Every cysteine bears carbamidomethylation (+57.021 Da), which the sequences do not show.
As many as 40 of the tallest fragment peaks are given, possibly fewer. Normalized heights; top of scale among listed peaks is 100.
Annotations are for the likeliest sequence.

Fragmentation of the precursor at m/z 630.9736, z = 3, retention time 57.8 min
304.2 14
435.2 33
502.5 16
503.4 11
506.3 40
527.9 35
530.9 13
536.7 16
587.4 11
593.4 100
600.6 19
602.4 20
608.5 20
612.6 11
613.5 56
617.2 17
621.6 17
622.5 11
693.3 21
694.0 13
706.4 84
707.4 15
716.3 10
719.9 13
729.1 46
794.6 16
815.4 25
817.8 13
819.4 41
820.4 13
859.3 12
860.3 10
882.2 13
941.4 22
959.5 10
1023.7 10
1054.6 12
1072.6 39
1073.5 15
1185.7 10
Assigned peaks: 304.2 y2 +ER | 435.2 y3 +M | 506.3 y4 +A | 706.4 y6 +AE | 819.4 y7 +I | 587.4 b6 | 716.3 b7 +E | 815.4 b8 +V | 959.5 b10 +GS | 1072.6 b11 +L | 536.7 b11^2+ | 1185.7 b12 +I | 593.4 b12^2+ | 693.3 b14^2+ +AE | 729.1 b15^2+ +A | 794.6 b16^2+ +M | 859.3 b17^2+ +E | 617.2 y5-H2O | 941.4 b10-H2O | 527.9 b11-H2O^2+ | 719.9 b15-H2O^2+ | 707.4 y6 M+1 | 820.4 y7 M+1 | 1073.5 b11 M+1
Sequence: ISAADEEVGSLIAEAMER 0.99
Modified residues: none
Precursor neutral mass: 1889.899 Da
Order not fixed by the main ion series: I1-E6, G9-S10, A13-E14

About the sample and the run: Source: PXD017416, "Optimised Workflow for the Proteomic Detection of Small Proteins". Sample origin: Bacillus subtilis subsp. subtilis str. 168. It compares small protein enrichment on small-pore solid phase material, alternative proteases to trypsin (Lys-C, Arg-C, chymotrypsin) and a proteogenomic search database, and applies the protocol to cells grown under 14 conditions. Recorded for this sample: strain: 168 trp+; material: cells (intracellular proteins); extract: Arg-C digest; method: LTQ Orbitrap Elite, CID. Peptides were generated by digestion with trypsin. Fragmentation | CID. The fragment scans are low resolution (about ±0.5 m/z).